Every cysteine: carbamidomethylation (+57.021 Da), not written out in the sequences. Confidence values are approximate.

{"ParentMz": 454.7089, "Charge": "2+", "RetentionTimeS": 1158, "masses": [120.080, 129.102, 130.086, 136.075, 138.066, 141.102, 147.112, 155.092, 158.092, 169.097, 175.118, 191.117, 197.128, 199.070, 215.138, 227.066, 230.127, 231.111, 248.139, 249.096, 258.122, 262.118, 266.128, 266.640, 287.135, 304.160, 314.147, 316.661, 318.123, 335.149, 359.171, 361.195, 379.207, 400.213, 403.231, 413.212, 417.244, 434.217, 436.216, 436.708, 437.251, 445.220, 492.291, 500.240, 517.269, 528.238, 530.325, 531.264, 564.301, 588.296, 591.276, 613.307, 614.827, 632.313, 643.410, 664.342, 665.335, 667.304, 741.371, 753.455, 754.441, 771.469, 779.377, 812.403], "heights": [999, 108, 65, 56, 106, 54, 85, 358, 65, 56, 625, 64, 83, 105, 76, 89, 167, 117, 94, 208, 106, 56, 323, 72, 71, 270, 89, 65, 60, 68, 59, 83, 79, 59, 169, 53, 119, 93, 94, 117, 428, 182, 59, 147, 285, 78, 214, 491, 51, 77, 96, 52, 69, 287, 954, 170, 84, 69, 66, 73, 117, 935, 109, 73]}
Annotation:
m/z 120.080: F immonium
m/z 158.092: y1-NH3
m/z 175.118: y1
m/z 227.066: b2-H2O
m/z 287.135: y2-NH3
m/z 304.160: y2
m/z 403.231: y3
m/z 500.240: y4-NH3
m/z 517.269: y4
m/z 664.342: y5
m/z 779.377: y6
Top candidate: EDFNVER
Match confidence: very high, 99%
Modifications: none; Share of listed intensity explained: 28%; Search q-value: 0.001; Protein match: Conserved oligomeric Golgi complex subunit 2 (cogc-2, Q21444); Position in protein: 34-40

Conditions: Organism(s): Caenorhabditis elegans. The sample: material: embryos; treatment: heat stress (26 °C); extract: GFP-Trap immunoprecipitation. Protein digestion was performed with trypsin. The fragmentation method was HCD, and the measurements were made on Orbitrap Exploris 480.